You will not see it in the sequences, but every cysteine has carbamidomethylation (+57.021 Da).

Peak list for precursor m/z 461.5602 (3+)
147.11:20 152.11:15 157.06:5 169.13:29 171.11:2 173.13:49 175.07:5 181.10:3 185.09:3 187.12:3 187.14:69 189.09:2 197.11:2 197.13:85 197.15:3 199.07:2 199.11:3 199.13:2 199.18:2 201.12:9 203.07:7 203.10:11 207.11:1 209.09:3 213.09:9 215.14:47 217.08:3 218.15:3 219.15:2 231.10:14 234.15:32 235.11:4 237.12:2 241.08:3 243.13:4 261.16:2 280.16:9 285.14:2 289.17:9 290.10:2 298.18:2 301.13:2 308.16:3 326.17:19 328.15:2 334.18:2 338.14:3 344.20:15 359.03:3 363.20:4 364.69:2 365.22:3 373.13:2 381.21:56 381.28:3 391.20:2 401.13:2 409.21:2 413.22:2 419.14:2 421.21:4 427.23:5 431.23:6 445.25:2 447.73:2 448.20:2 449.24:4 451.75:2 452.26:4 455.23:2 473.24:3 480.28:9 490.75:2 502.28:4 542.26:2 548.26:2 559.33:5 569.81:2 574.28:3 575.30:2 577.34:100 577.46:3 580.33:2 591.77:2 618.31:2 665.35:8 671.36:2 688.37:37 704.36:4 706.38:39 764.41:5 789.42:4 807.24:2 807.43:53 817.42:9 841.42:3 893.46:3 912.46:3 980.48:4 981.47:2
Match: SLSDSEVYHFAK
Certainty: highly likely
Modifications: none | Formula: C62H91N15O21 | Error: +5.3 ppm | Explained intensity: 12% | Bonds covered: 10 of 11 | Cleavage: one end was not made by the enzyme
Matched peaks: a2 at 173.13, y1 at 147.11, b2 at 201.12, y5 at 665.35, y6 at 764.41, y4 at 502.28, y8 at 980.48, y2 at 218.15, y3 at 365.22, y7 at 893.46, y9²⁺ at 548.26, y8²⁺ at 490.75, y10²⁺ at 591.77

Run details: Cleavage enzyme: trypsin. Fragmentation: HCD.